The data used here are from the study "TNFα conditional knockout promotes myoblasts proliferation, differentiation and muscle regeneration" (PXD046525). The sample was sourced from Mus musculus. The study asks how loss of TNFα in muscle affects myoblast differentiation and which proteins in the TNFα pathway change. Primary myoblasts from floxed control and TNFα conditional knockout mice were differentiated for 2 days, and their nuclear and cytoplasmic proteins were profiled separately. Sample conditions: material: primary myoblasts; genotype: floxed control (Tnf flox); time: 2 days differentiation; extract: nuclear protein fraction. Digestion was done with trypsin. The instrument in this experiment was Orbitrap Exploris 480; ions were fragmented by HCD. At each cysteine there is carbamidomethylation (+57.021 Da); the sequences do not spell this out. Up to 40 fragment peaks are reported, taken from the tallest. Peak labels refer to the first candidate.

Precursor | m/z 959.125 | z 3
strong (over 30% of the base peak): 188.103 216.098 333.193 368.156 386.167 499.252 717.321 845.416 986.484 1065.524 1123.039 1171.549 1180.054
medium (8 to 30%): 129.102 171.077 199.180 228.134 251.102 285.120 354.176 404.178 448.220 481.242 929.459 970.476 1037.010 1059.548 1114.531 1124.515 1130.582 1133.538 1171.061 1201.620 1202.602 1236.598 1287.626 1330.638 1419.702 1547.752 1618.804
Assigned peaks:
y1-H2O	129.102
a2	188.103
b2	216.098
int IN	228.134
b3-H2O	285.120
y2	333.193
int PQQ	354.176
b4-H2O	386.167
b4	404.178
y3	448.220
b5-H2O	499.252
y6	717.321
y7	845.416
y18++	986.484
y19++	1037.010
y9	1059.548
y20++	1065.524
y21++	1123.039
y10	1130.582
y22-NH3++	1171.549
y22++	1180.054
y11	1201.620
y23++	1236.598
y25++	1330.638
y13	1419.702
y14	1547.752
y15	1618.804
Likeliest peptide: NTSTINN[Deamidated]GTPQQAQSMAATIKPGDDWK
Conf.: 0.98
Calculated monoisotopic mass: 2874.3454 Da; Bonds covered: 17 of 26; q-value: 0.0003; Organism: Mus musculus